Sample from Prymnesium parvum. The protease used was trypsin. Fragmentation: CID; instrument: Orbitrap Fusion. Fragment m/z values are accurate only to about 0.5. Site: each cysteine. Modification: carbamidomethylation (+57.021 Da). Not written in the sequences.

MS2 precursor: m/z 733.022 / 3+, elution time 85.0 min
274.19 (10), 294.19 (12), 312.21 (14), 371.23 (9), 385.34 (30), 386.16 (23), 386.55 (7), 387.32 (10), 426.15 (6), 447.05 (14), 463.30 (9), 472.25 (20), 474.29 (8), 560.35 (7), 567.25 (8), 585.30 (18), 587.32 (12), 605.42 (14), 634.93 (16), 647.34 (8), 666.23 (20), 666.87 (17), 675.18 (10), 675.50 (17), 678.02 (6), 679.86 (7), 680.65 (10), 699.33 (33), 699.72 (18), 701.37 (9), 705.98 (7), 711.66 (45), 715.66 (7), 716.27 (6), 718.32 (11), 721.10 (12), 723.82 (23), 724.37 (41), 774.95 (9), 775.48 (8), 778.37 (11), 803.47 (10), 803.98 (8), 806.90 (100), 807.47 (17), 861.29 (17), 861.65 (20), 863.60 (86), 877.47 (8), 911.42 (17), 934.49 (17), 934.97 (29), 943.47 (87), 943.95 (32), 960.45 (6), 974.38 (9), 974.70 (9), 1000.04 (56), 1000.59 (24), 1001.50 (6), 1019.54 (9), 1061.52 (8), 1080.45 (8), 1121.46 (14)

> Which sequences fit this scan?
TPLCIGSAEEVDRFNTM[Oxidation]LK 0.99

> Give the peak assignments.
ion	m/z
b3-H2O	294.19
b3	312.21
y6^2+	385.34
y7^2+	463.30
b4	472.25
b5-H2O	567.25
b5	585.30
y10^2+	634.93
y11^2+	699.33
a7	701.37
b13-H2O^2+	705.98
y13^2+	778.37
y14^2+	806.90
y15^2+	863.60
b9-H2O	911.42
y16^2+	943.47
b17-H2O^2+	960.45
y17^2+	1000.04